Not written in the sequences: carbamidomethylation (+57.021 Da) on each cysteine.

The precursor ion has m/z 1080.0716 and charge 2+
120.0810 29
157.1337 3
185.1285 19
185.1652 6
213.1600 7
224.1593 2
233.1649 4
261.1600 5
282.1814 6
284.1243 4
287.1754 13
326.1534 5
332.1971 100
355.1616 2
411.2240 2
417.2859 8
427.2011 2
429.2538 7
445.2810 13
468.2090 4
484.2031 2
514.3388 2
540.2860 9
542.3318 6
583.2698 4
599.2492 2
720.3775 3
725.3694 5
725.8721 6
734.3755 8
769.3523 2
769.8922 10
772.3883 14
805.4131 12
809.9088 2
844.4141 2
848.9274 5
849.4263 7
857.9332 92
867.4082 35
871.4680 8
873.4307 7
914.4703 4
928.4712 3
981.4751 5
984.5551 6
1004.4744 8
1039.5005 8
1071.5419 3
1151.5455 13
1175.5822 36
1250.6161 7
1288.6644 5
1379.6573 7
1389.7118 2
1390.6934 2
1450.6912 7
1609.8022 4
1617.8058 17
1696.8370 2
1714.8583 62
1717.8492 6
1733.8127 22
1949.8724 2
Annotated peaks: 844.4141 (y11), 981.4751 (y12 +H), 1175.5822 (y14 +PP), 1288.6644 (y15 +L), 1389.7118 (y16 +T), 1617.8058 (y18 +PM), 1714.8583 (y19 +P), 857.9332 (y19(2+)), 914.4703 (y20(2+) +L), 185.1285 (b2 +AL), 332.1971 (b3 +F), 445.2810 (b4 +L), 542.3318 (b5 +P), 871.4680 (b8 +PMT), 984.5551 (b9 +L), 1696.8370 (y19-H2O), 848.9274 (y19-H2O(2+)), 157.1337 (a2), 417.2859 (a4), 514.3388 (a5), 233.1649 (LF-CO internal), 261.1600 (LF internal), 326.1534 (PPM internal), 427.2011 (PPMT internal), 540.2860 (PPMTL internal), 120.0810 (imm. F), 849.4263 (y19-H2O(2+) iso1)
Assignment: ALFLPPMTLPPHGPAAGGSVAAS 0.90
Molecular formula: C99H155N25O27S | Monoisotopic mass: 2158.1245 Da | Precursor error: +1.9 ppm | Share of listed intensity explained: 64% | Backbone bonds with an ion: 9 of 22 | Neutral mass: 2158.129 Da

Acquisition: The analysed material came from Homo sapiens. Sample conditions: material: cells; strain: 143B.TK- and its rho0 derivative (mixed); method: SILAC labelling, Q Exactive; silac mix: rho0 cells versus parental 143B.TK- cells. Fragmentation method: HCD.